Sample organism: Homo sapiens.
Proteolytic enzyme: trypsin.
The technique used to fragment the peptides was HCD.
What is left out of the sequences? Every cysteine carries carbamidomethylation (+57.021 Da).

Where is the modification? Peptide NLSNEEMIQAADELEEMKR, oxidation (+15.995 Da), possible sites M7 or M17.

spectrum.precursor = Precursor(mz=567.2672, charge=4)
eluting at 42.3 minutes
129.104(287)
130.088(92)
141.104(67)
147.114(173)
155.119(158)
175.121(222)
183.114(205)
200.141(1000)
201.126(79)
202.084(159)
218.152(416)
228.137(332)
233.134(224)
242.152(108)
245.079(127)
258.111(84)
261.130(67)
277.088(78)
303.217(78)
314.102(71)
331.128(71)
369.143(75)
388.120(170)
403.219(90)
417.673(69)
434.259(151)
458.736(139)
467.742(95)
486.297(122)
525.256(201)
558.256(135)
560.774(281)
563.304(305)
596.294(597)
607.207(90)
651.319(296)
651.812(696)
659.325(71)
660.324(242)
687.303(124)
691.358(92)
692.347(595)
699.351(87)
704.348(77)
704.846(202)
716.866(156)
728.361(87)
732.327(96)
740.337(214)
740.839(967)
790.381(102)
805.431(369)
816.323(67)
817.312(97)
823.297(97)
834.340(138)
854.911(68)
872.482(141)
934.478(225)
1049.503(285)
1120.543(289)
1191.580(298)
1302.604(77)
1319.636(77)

With the modification on M7 there is a fit to y10²⁺ at 596.294, y5 at 692.347 and y6 at 805.431; with it on M17 there is not. NLSNEEM(ox)IQAADELEEMKR, with M7 as the site.

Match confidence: 0.99
Peak annotations:
175.121 y1
303.217 y2
434.259 y3
563.304 y4
692.347 y5
805.431 y6
403.219 y6²⁺
934.478 y7
467.742 y7²⁺
1049.503 y8
525.256 y8²⁺
1120.543 y9
560.774 y9²⁺
1191.580 y10
596.294 y10²⁺
1319.636 y11
660.324 y11²⁺
716.866 y12²⁺
790.381 y13²⁺
854.911 y14²⁺
228.137 b2
558.256 b5
687.303 b6
834.340 b7
458.736 y7-H2O²⁺
1302.604 y11-NH3
651.319 y11-H2O²⁺
651.812 y11-NH3²⁺
816.323 b7-H2O
817.312 b7-NH3
200.141 a2
183.114 LS-H2O internal
201.126 LS internal
202.084 SN internal
233.134 M(ox)I-CO internal
242.152 IQ internal
245.079 DE internal
258.111 AAD internal
261.130 M(ox)I internal
277.088 EM(ox) internal
331.128 SNE internal